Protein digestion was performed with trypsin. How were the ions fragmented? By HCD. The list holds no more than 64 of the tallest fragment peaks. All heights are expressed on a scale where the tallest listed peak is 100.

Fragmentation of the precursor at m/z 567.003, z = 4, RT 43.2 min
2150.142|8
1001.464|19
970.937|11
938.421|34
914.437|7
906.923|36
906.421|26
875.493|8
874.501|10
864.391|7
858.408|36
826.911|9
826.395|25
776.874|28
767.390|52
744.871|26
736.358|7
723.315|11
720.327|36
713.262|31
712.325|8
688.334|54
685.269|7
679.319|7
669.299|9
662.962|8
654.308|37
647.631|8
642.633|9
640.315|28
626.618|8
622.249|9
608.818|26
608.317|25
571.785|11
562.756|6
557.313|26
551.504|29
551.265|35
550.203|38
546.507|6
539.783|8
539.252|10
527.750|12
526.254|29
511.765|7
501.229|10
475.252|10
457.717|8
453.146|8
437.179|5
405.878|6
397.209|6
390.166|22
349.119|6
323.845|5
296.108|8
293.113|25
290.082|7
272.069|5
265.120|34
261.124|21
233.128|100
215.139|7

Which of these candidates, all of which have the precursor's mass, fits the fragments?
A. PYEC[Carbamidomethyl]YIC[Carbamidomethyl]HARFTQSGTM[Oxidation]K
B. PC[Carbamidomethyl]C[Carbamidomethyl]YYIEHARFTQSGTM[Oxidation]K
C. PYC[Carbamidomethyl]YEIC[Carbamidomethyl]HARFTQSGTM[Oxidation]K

A

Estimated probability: 0.99
Labelled peaks: a2+ 233.13 | b2+ 261.12 | b3+ 390.17 | YEC[Carbamidomethyl] internal 453.15 | y5-CH4SO+ 475.25 | y9-NH3++ 527.75 | y5+ 539.25 | b4+ 550.20 | y10++ 571.79 | y11-CH4SO++ 608.32 | y11-CH4SO++ isotope 608.82 | y11++ 640.32 | a5+ 685.27 | y12-CH4SO++ 688.33 | b5+ 713.26 | y12++ 720.33 | y17+++ 723.32 | y13-CH4SO++ 744.87 | y13++ 776.87 | y14++ 858.41 | y15-CH4SO++ 906.42 | y15-CH4SO++ isotope 906.92 | y15++ 938.42